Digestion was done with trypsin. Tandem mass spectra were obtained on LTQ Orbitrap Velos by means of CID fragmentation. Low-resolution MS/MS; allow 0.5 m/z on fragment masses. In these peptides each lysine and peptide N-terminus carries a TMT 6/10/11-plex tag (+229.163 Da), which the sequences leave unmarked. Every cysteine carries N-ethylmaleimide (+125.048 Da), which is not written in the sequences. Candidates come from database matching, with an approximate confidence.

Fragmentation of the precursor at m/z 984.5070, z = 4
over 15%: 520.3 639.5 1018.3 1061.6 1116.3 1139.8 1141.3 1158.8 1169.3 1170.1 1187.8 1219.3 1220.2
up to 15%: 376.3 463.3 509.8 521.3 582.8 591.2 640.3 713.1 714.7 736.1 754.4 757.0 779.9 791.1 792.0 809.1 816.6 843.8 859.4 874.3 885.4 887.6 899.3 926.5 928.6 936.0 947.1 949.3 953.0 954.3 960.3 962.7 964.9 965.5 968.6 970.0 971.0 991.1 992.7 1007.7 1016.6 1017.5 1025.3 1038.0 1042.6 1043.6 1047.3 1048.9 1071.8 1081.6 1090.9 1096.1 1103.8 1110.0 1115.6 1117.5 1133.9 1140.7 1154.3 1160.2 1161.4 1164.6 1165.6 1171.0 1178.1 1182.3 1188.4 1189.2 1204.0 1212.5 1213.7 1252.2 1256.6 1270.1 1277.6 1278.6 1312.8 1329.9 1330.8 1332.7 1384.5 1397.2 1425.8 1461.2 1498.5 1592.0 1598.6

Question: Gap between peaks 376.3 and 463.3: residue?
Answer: Observed difference: 87.0. Matching residue: serine (S). Residue mass: 87.0.

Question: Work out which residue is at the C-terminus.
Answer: K, lysine.

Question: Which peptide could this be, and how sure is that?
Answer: VSYPLCFIFSSPVGCKPEQQMMYAGSK 0.99

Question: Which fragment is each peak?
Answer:
376.3,y1
463.3,y2
520.3,y3
754.4,y5
885.4,y6
1016.6,y7
1042.6,y13²⁺
1169.3,y16²⁺
1256.6,y18²⁺
1329.9,y19²⁺
1017.5,b6
1164.6,b7
1277.6,b8
639.5,b8²⁺
926.5,b14²⁺
1219.3,b16²⁺
1160.2,y16-H2O²⁺
521.3,y3 iso1
1165.6,b7 iso1

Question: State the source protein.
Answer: Glia maturation factor beta (Gmfb, Q9CQI3), residues 82 to 108 (shared; other genes: 1).

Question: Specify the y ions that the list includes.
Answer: y1, y2, y3, y5, y6, y7, y13, y16, y18 and y19.

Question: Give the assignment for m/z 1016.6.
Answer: The peak at m/z 1016.6 comes from y7, that is, the last 7 residues (MMYAGSK), charge 1+.